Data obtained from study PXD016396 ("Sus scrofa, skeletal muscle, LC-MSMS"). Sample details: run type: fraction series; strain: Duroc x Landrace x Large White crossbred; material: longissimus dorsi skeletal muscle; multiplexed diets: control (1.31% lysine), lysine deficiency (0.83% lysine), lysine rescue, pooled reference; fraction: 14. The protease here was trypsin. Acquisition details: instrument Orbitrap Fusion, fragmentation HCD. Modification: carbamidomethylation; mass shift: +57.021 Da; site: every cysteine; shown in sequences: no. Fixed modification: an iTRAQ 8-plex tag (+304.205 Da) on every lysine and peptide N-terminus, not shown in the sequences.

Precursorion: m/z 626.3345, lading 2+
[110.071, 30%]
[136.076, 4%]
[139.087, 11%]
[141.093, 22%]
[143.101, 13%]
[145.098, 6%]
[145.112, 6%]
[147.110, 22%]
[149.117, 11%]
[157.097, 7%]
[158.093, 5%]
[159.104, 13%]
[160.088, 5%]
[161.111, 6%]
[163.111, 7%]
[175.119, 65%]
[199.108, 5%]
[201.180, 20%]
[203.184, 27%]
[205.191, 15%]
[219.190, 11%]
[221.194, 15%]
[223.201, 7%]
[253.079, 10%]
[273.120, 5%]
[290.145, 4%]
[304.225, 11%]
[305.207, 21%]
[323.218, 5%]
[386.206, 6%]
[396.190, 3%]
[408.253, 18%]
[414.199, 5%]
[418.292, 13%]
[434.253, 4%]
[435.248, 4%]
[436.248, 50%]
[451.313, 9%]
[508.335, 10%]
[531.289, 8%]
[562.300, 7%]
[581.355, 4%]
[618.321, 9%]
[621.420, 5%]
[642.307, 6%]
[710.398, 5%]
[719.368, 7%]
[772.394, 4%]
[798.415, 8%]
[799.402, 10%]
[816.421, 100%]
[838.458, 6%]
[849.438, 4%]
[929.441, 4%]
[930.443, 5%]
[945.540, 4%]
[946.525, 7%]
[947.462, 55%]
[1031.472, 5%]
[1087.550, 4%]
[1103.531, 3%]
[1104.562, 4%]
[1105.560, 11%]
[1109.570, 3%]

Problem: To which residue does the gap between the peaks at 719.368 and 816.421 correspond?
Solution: The peaks are 97.053 apart, matching proline (P) with residue mass 97.053.

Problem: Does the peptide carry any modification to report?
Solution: No modifications to list.

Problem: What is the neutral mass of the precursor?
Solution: A neutral mass of 1250.654 Da follows from (m/z − 1.00728) × 2.

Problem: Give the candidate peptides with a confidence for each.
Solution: {"MPTSGALDR": "99%"}

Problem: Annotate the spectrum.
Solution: 158.093 y1-NH3, 175.119 y1, 273.120 y2-NH3, 290.145 y2, 386.206 y3-NH3, 414.199 PTSGA internal, 531.289 y5, 618.321 y6, 719.368 y7, 798.415 y8-H2O, 799.402 y8-NH3, 816.421 y8, 849.438 b6

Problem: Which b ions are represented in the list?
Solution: b6.

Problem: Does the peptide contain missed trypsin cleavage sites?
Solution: The peptide contains none.